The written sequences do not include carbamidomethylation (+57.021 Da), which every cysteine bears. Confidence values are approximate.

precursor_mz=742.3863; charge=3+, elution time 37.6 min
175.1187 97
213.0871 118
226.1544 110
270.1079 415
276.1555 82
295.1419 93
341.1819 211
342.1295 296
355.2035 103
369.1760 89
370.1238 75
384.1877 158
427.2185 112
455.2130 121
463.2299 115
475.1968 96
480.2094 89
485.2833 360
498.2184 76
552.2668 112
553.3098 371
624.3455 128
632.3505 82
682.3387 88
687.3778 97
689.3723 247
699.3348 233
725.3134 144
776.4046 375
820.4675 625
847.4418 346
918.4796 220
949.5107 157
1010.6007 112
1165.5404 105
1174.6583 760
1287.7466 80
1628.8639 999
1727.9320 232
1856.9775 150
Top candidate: GPDVEVPEDLPKEPVAPPPSR - very high
Modified residues: none | Molecular formula: C99H157N25O33 | Share of listed intensity explained: 62% | Protein match: Signal recognition particle 9 kDa protein (LOC112275648, A9TJC0) | Residues: 76-96 | Neutral mass: 2224.137 Da | Residues whose order the peaks leave open: G1-D3, P7-D9, P11-K12, P14-V15, P17-S20
Marked peaks: 175.1187 [y1]; 553.3098 [y5]; 624.3455 [y6]; 820.4675 [y8]; 949.5107 [y9]; 1174.6583 [y11]; 1287.7466 [y12]; 1628.8639 [y15]; 1727.9320 [y16]; 1856.9775 [y17]; 270.1079 [b3]; 369.1760 [b4]; 498.2184 [b5]; 480.2094 [b5-H2O]; 341.1819 [a4]; 213.0871 [int PD]; 226.1544 [int PK]; 342.1295 [int PED]; 455.2130 [int EVPE]; 552.2668 [int PEDLP]

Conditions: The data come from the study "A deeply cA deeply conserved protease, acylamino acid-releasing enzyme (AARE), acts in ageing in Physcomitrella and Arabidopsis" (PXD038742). The sample: organism: Physcomitrella patens. Proteolysis was carried out with trypsin. Acquisition was done on Q Exactive.